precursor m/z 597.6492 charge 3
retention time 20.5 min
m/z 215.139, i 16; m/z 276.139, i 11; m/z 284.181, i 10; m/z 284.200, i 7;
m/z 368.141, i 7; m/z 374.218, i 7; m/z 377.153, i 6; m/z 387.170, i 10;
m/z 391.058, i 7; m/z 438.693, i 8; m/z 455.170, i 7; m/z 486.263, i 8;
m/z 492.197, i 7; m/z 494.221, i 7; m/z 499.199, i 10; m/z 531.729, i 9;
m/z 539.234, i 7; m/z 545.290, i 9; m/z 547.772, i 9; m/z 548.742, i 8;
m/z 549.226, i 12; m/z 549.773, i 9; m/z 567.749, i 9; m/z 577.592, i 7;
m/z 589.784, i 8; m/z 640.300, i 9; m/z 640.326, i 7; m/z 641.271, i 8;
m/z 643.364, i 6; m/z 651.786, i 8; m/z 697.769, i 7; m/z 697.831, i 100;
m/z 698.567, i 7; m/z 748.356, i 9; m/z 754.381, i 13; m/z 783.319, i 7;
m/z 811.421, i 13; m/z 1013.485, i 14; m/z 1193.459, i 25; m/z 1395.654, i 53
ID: AVLLPGDLSDEVFC[Carbamidomethyl]KK
Confidence: weak
Other contenders: -
Observed mass: 1789.926 Da
Peak labels: 697.83 y12++, 754.38 y13++, 284.20 b3, 640.30 y11-H2O++

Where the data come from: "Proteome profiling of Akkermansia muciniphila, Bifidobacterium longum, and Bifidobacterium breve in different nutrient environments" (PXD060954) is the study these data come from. Organism: Akkermansia muciniphila ATCC BAA-835. The proteins were cleaved with trypsin. Analysis was carried out on timsTOF Pro.